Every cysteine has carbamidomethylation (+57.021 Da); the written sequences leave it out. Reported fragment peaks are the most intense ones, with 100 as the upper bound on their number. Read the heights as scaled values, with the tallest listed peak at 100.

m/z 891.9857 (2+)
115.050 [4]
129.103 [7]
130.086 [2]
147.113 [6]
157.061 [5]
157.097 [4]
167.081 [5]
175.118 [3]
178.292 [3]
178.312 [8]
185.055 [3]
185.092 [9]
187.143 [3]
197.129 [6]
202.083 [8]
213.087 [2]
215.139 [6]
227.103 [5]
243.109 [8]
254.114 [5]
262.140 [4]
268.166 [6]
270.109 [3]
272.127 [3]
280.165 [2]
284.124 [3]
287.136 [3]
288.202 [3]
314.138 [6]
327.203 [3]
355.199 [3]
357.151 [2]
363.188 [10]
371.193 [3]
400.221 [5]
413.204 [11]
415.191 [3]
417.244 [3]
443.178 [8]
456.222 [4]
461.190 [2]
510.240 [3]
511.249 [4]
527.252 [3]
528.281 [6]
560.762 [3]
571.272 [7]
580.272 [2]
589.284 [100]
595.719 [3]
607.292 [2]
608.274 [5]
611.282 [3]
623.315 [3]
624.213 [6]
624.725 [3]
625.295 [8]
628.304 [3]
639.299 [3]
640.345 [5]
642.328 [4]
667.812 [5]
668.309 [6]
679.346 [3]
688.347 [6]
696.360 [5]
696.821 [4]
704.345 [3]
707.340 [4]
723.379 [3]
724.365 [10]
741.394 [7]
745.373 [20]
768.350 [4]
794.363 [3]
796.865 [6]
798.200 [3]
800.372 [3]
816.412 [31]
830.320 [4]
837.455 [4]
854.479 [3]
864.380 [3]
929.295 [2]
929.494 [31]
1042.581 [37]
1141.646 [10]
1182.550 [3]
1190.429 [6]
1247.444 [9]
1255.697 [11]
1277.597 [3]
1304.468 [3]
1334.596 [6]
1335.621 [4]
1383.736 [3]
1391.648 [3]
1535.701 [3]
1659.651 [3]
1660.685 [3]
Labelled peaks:
* 147.11 = y1
* 363.19 = y3
* 589.28 = y5
* 688.35 = y6
* 745.37 = y7
* 816.41 = y8
* 929.49 = y9
* 1141.65 = y11
* 1255.70 = y12
* 1383.74 = y13
* 215.14 = b2
* 400.22 = b4
* 528.28 = b5
* 642.33 = b6
* 854.48 = b8
* 129.10 = y1-H2O
* 130.09 = y1-NH3
* 571.27 = y5-H2O
* 197.13 = b2-H2O
* 268.17 = b3-H2O
* 511.25 = b5-NH3
* 625.30 = b6-NH3
* 837.46 = b8-NH3
* 187.14 = a2
* 157.10 = int(GV)
* 227.10 = int(PE)
* 243.11 = int(NQ)
* 287.14 = int(TAN)
* 314.14 = int(PES)
* 327.20 = int(NLV)
* 357.15 = int(NQN)
* 413.20 = int(VPES)
* 443.18 = int(PESE)
Top candidate: LTANQNLVIAGVPESEK
Estimated confidence: 50%
Next best: LTANQNLIVAGVPESEK, 25%
These differ by one swap of neighbours.

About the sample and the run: Proteolytic enzyme: trypsin. The fragmentation method was HCD, and the measurements were made on Orbitrap Fusion Lumos.